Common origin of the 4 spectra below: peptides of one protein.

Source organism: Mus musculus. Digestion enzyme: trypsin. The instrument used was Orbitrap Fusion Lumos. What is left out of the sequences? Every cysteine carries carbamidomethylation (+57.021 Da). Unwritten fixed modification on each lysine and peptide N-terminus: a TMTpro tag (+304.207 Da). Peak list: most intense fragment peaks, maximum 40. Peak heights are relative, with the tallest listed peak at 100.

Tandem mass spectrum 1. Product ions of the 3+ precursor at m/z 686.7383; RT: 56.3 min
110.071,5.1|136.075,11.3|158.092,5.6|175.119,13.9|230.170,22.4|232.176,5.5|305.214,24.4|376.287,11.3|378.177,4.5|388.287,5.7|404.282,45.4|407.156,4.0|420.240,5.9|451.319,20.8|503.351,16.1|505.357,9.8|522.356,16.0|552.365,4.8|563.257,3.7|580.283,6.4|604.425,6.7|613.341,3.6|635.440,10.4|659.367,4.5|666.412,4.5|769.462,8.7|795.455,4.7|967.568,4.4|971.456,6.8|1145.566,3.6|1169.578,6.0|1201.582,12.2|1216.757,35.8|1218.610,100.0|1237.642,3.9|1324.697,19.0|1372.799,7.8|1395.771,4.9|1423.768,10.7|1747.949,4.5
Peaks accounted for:
- 451.319: y1
- 522.356: y2
- 635.440: y3
- 420.240: b1
- 967.568: b3
- 1324.697: b6
- 1423.768: b7
- 1395.771: a7
- 305.214: intact tag
Peptide candidates:
1. DKDNENVIAK (confidence 99%)

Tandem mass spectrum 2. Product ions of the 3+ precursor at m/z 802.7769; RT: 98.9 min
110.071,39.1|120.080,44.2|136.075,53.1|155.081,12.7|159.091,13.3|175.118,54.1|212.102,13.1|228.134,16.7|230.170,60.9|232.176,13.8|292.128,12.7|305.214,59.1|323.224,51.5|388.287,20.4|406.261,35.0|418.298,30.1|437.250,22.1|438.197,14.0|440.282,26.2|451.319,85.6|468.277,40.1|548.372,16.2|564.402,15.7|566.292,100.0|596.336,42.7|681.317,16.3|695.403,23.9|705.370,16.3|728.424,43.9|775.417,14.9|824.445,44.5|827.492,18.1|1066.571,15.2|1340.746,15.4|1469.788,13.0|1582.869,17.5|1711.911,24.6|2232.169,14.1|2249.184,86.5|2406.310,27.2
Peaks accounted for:
- 175.118: y1
- 437.250: y3
- 566.292: y4
- 681.317: y5
- 1340.746: y8
- 1469.788: y9
- 1582.869: y10
- 1711.911: y11
- 468.277: b1
- 596.336: b2
- 695.403: b3
- 824.445: b4
- 1066.571: b6
- 440.282: a1
- 2406.310: prec
- 228.134: int. QV
- 136.075: imm(Y)
- 305.214: intact tag
Peptide candidates:
1. YQVELENLKDEYVR (confidence 99%)

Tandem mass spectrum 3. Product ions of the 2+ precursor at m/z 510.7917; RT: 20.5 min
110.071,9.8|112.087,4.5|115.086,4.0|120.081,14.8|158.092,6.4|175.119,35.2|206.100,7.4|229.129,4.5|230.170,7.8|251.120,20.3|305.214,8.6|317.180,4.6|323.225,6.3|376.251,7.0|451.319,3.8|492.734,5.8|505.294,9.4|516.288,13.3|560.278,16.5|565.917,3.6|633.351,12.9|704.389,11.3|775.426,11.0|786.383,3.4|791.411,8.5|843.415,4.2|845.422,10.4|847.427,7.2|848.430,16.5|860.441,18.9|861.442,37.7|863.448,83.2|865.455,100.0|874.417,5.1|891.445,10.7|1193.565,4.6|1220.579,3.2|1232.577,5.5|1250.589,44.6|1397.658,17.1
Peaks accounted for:
- 175.119: y1
- 516.288: y5
- 376.251: b1
- 505.294: b2
- 633.351: b3
- 704.389: b4
- 775.426: b5
- 158.092: y1-17
- 229.129: y2-17
- 112.087: imm(R-17)
- 305.214: intact tag
Peptide candidates:
1. AEQAAAR (confidence 99%)

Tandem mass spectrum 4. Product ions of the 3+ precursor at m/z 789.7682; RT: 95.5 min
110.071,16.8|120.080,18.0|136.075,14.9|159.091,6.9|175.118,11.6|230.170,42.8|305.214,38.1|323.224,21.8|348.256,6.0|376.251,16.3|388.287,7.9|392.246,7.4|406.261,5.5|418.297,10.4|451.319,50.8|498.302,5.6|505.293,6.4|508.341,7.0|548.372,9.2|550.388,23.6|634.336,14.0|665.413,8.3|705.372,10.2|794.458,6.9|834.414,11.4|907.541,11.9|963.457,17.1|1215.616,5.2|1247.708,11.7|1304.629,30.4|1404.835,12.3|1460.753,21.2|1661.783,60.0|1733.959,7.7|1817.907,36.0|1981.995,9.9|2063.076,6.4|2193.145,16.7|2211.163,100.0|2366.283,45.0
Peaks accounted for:
- 451.319: y1
- 550.388: y2
- 665.413: y3
- 794.458: y4
- 907.541: y5
- 1404.835: y9
- 1733.959: y12
- 376.251: b1
- 505.293: b2
- 634.336: b3
- 705.372: b4
- 834.414: b5
- 963.457: b6
- 1460.753: b10
- 1817.907: b13
- 1215.616: b8-17
- 348.256: a1
- 498.302: int. LRLD
- 305.214: intact tag
Peptide candidates:
1. AEEAEELRLDLEDVK (confidence 99%)

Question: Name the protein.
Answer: TATA element modulatory factor (Tmf1, B9EKI3).

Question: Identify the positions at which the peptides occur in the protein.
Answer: DKDNENVIAK (581-590), AEQAAAR (726-732), YQVELENLKDEYVR (864-877), AEEAEELRLDLEDVK (1061-1075).

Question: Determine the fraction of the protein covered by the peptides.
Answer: Out of 1091 residues, 46; that is 4%.